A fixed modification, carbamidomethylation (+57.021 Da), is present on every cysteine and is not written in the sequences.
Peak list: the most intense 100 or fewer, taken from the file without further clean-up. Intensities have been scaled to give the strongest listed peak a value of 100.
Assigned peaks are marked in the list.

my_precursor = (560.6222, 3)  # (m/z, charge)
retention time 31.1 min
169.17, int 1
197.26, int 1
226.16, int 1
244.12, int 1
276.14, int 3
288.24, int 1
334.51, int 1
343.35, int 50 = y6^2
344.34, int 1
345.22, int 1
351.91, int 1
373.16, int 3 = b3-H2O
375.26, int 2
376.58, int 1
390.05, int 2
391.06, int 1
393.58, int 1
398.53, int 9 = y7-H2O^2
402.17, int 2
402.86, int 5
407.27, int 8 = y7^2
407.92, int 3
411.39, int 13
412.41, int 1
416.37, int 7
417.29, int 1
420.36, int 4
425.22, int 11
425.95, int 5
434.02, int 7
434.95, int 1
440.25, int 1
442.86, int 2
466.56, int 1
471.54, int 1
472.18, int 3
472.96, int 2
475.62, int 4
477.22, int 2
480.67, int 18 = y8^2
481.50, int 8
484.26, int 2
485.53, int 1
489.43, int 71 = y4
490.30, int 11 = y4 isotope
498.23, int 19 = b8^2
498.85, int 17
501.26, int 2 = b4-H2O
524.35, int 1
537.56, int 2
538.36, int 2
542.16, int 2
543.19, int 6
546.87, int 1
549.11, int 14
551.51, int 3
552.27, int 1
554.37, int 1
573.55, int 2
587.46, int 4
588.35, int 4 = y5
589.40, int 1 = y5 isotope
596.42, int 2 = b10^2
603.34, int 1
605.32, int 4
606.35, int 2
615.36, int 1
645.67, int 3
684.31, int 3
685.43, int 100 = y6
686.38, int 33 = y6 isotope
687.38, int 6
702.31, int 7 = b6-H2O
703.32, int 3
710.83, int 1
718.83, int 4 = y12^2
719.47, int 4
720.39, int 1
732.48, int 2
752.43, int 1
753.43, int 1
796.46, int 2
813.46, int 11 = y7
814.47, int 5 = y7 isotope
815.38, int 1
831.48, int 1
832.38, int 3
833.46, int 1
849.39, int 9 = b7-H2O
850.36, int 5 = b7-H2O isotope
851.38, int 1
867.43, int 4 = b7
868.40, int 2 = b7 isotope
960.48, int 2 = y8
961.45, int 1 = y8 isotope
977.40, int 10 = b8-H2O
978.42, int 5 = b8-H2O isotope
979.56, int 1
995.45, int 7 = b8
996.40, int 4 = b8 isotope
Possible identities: {"ENFKNSFQPVNSLR": "99%"}
Elemental formula: C74H114N22O23; Theoretical neutral mass: 1678.8427 Da; Precursor mass error: +1.2 ppm; Intensity explained: 67%; Cleavages seen: 6 of 13; Neutral mass: 1678.845 Da; Order taken from the database: E1-N2, F3-S6, N11-R14

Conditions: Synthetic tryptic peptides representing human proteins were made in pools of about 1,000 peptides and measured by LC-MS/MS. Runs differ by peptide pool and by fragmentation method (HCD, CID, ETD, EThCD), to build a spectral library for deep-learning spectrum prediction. The peptide ions were fragmented by CID; the mass spectrometer was Orbitrap Fusion ETD. Fragment m/z values are accurate only to about 0.5. The sample consists of synthetic peptides.